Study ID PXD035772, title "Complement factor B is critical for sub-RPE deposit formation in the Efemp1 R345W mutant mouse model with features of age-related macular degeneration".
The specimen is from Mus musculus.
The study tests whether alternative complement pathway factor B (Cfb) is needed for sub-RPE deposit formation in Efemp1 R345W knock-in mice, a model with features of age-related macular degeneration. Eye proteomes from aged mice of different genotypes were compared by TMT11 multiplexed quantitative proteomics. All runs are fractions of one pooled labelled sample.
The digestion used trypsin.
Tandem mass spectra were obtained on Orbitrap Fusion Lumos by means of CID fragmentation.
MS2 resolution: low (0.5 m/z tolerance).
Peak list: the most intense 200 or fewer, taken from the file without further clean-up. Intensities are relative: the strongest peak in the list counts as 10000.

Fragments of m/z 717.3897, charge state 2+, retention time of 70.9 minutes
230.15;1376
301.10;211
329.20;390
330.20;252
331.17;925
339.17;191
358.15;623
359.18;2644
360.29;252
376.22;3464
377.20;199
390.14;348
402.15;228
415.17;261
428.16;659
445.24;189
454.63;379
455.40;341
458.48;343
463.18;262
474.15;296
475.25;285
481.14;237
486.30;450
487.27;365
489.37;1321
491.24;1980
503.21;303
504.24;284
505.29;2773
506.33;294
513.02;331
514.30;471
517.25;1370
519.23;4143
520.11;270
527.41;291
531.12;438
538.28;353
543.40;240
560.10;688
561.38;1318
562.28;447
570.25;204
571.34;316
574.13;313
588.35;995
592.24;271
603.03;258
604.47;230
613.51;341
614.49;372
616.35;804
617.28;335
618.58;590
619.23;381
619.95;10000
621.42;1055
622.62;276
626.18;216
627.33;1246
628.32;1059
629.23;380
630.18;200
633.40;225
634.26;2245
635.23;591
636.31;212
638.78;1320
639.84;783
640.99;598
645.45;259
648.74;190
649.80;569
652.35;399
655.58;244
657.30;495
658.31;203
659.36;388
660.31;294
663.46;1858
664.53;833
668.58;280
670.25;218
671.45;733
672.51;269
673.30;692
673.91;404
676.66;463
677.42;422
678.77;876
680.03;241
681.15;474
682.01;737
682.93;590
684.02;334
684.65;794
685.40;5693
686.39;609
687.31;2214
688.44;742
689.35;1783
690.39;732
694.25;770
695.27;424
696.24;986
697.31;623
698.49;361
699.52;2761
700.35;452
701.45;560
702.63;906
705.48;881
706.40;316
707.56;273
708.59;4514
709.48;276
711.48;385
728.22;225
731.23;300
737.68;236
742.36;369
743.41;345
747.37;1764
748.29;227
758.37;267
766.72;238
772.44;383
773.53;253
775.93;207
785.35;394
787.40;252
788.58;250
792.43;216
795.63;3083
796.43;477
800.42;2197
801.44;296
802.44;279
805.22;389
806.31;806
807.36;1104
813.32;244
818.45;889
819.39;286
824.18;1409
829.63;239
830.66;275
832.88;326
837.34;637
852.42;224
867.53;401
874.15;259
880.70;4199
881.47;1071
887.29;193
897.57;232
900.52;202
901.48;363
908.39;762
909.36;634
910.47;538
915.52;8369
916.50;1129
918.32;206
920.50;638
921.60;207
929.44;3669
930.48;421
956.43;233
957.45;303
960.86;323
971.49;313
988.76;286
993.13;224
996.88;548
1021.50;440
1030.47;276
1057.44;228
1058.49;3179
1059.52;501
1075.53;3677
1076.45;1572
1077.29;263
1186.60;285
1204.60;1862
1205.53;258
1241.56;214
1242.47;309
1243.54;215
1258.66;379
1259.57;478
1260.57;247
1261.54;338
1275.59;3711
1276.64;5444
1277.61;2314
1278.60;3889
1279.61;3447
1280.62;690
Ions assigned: 376.22 y1+, 505.29 y2+, 634.26 y3+, 747.37 y4+, 818.45 y5+, 915.52 y6+, 1075.53 y7+, 359.18 b1+, 519.23 b2+, 687.31 b4+, 800.42 b5+, 929.44 b6+, 1058.49 b7+, 331.17 a1+, 491.24 a2+, 588.35 a3+, 616.35 b3+ or y3-H2O+, 708.59 precursor-H2O++, 360.29 b1+ M+1, 377.20 y1+ M+1, 506.33 y2+ M+1, 520.11 b2+ M+1, 635.23 y3+ M+1, 688.44 b4+ M+1, 748.29 y4+ M+1, 819.39 y5+ M+1, 916.50 y6+ M+1, 930.48 b6+ M+1, 1059.52 b7+ M+1, 1076.45 y7+ M+1
Likeliest peptide: [+229.1629]-EC[+57.0215]PALEEK[+229.1629]
Confidence: 99%
Formula: C56[13C]8H106N12[15N]2O20S | Cleavages seen: 7 of 7 | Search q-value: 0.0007